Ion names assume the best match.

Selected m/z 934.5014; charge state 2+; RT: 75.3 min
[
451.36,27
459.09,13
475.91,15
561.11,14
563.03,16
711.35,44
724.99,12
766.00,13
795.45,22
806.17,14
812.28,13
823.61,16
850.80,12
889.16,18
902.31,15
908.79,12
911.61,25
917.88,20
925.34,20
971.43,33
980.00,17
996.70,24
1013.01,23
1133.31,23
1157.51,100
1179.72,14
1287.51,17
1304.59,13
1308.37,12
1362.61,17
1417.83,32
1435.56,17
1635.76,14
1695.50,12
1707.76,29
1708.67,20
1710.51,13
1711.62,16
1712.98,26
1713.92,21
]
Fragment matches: 451.36 y1, 711.35 y3, 1435.56 y9, 812.28 b4, 1157.51 b7, 1304.59 b8, 1417.83 b9, 795.45 b4-NH3, 1287.51 b8-NH3, 925.34 parent-H2O 2+
Rank 1: [TMTpro]-QESYTEDFIK[TMTpro] 95%
Elemental formula: C72[13C]14H132N14[15N]4O27
Theoretical neutral mass: 1866.9860 Da
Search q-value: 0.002
Source protein: Small ribosomal subunit protein uS9m (Mrps9, Q9D7N3)
Neutral mass: 1866.988 Da
Residues whose order the peaks leave open: E2-Y4, T5-D7

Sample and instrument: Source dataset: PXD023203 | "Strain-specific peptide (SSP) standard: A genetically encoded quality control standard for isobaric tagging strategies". The sample was prepared from Mus musculus. The sample: material: liver; mixed channels: liver from 8 mouse strains (129S1/SvImJ, A/J, C57BL/6J, CAST/EiJ, NOD/ShiLtJ, NZO/HlLtJ, PWK/PhJ, WSB/EiJ). The protease used was trypsin. Recorded with CID fragmentation (instrument: Orbitrap Eclipse). The fragment scans are low resolution (about ±0.5 m/z).